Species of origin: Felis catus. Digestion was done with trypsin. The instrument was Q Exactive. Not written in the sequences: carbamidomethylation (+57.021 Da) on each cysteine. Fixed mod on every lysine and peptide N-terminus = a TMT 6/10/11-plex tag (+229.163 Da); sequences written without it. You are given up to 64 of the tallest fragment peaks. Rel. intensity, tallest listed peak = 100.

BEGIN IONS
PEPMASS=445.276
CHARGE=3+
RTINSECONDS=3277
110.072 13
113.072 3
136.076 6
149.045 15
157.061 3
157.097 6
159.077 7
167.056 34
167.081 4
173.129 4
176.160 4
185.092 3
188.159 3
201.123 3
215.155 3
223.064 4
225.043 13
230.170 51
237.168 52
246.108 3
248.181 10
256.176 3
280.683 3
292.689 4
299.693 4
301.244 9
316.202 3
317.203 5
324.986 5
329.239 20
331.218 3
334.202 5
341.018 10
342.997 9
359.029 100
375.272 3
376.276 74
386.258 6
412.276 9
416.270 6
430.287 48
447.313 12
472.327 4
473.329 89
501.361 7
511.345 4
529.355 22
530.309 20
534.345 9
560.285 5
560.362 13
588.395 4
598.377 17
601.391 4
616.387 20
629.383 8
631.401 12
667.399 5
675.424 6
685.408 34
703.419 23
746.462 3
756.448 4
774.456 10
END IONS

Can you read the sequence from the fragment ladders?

Precursor at m/z 445.276 and 3+, hence neutral mass 1332.806 Da.

y series (read from the C-terminus; start 19.018, water plus a proton):
y1 376.276: +357.258 = K(+229.16)
y2 473.329: +97.053 = P
y3 560.362: +87.033 = S
y4 631.401: +71.039 = A
Interval from the last y ion to the full peptide (MH+): 702.41 = a stretch of undetermined residues

b ions in order from the N-terminus, measured from a proton (1.007):
b1 329.239: +328.232 = V with the terminal +229.16
b2 430.287: +101.048 = T
b3 529.355: +99.068 = V
b4 616.387: +87.032 = S
b5 703.419: +87.032 = S
b6 774.456: +71.037 = A
Step from the last b ion to MH+ less water: 541.35 = a stretch of undetermined residues

We match the spectrum to VTVSSASPK, calculated mass 1332.802 Da.

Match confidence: confident
Matched peaks:
157.097: int(SP-28)
159.077: int(SA)
167.081: int(SP-18)
173.129: int(TV-28)
185.092: int(SP)
201.123: int(TV)
230.170: whole tag
237.168: y2(2+)
246.108: int(SSA)
280.683: y3(2+)
301.244: a1
316.202: y4(2+)
329.239: b1
376.276: y1
412.276: b2-18
430.287: b2
473.329: y2
501.361: a3
511.345: b3-18
529.355: b3
560.362: y3
588.395: a4
598.377: b4-18
616.387: b4
631.401: y4
675.424: a5
685.408: b5-18
703.419: b5
746.462: a6
756.448: b6-18
774.456: b6